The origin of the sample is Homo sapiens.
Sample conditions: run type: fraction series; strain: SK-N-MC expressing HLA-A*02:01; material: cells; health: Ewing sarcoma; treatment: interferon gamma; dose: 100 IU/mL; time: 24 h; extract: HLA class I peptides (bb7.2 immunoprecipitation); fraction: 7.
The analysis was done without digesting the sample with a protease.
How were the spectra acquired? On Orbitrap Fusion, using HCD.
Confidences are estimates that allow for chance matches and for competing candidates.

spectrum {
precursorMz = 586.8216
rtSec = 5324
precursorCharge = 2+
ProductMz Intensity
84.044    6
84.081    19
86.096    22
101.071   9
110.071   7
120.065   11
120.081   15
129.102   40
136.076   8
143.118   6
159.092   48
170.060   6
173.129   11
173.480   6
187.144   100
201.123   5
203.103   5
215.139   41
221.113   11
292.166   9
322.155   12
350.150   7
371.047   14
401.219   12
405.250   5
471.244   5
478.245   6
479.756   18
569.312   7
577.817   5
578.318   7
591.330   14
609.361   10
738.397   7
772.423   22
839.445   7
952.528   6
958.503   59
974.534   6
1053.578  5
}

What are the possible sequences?
1. TLWYKIFTT | 98%

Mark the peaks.
187.144 a2, 958.503 y7, 159.092 immonium W, 215.139 b2, 772.423 y6, 86.096 immonium L/I, 84.081 immonium K-NH3, 479.756 y7^2, 120.081 immonium F, 591.330 internal LWYK, 401.219 b3, 322.155 internal WY-CO, 120.065 y1, 221.113 y2, 609.361 y5, 292.166 internal YK, 136.076 immonium Y, 578.318 precursor-H2O^2 13C, 350.150 internal WY, 952.528 b7, 478.245 internal WYK, 577.817 precursor-H2O^2, 203.103 y2-H2O, 1053.578 b8, 405.250 internal YKI, 471.244 y7-NH3^2

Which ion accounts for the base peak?
m/z 187.144 is assigned as a2, that is, the first 2 residues (TL), charge 1+, minus CO.

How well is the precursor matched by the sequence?
The calculated m/z is 586.8211, so the error is +0.8 ppm.

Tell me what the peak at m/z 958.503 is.
At m/z 958.503 the ion is y7, which denotes the last 7 residues (WYKIFTT), charge 1+.